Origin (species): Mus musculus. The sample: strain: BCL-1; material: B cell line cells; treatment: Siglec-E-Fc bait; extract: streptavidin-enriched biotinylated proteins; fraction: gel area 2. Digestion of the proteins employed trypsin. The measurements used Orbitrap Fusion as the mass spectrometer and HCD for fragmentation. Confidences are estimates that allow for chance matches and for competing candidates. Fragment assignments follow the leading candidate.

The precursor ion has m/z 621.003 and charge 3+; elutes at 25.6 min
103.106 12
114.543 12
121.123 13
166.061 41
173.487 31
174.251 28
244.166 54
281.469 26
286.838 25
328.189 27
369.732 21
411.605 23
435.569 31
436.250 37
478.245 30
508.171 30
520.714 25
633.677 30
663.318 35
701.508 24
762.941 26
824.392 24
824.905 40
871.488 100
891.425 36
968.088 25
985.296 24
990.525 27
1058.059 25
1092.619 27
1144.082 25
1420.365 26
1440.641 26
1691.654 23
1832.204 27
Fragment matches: y2 (244.17), y8 (871.49), y8 2+ (436.25), b1 (166.06), b4 (478.25), b6 (663.32), b8 (891.43), internal-VEV (328.19)
Proposed sequence: [+27.9949]-HLQAQGVEVPSKDSLPK - about even, 40%
Observed mass: 1859.987 Da